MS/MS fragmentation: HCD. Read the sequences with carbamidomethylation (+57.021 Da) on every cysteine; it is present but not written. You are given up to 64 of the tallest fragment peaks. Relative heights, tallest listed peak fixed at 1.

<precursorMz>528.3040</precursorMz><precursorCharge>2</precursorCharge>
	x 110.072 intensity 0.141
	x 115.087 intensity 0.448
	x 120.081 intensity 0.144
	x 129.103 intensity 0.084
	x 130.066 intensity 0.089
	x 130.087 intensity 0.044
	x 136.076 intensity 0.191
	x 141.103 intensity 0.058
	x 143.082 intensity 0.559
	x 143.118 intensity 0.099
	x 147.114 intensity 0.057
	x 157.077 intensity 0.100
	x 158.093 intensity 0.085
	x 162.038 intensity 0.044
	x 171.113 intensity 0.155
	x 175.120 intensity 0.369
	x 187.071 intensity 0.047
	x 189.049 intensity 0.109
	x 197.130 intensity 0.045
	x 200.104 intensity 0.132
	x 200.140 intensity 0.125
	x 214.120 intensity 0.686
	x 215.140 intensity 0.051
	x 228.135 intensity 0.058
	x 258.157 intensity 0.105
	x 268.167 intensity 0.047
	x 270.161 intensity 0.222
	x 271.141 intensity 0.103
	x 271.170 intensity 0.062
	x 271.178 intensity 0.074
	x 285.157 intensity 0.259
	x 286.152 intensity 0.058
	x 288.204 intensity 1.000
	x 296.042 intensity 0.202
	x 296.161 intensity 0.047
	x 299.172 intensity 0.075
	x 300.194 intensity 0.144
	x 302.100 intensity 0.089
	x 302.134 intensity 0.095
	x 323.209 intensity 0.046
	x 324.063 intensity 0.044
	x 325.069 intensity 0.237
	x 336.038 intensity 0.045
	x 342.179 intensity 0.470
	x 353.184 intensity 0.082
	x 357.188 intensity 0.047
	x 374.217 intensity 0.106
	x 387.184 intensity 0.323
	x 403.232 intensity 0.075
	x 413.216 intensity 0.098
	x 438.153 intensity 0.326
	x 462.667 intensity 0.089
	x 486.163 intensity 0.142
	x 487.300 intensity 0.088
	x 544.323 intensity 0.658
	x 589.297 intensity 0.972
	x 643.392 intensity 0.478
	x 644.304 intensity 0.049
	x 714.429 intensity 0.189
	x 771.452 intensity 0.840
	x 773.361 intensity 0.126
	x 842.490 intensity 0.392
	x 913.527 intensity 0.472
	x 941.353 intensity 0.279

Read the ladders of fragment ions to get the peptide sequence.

The neutral mass is 1054.593 Da for the 2+ precursor at m/z 528.3040.

y ions in order from the C-terminus, measured from water plus a proton (19.018):
y1 175.120: +156.102 = R
y3 374.217: +199.097 = possibly A + Q
y4 487.300: +113.083 = L/I
y5 544.323: +57.023 = G
y6 643.392: +99.069 = V
y7 714.429: +71.037 = A
y8 771.452: +57.023 = G
y9 842.490: +71.038 = A
y10 913.527: +71.037 = A
What remains between the final y ion and the whole peptide (MH+)? 142.07 = maybe A + A

b ladder, read from the N-terminal end, beginning with a proton (1.007):
b ion 143.082: +142.075 = maybe A + A
b ion 214.120: +71.038 = A
b ion 285.157: +71.037 = A
b ion 342.179: +57.022 = G
b ion 413.216: +71.037 = A

Combined: <gap 142.075>AAGAVGL<gap 199.097>R. These steps give only the mass of each gap. I and L are not distinguished.

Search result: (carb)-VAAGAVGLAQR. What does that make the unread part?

142.075: (carb)-V, 142.074 by calculation
199.097: AQ, 199.096 by calculation
Whole peptide: calculated 1054.588 Da, measured 1054.593.

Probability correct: 99%
Fragment annotation:
115.087: a1
143.082: b1
143.118: internal AV-CO
158.093: y1-NH3
171.113: internal AV
175.120: y1
200.104: internal AQ
214.120: b2
228.135: internal GAV
271.141: internal AAGA
285.157: b3
286.152: y2-NH3
299.172: internal AGAV
342.179: b4
357.188: y3-NH3
374.217: y3
413.216: b5
487.300: y4
544.323: y5
643.392: y6
714.429: y7
771.452: y8
842.490: y9
913.527: y10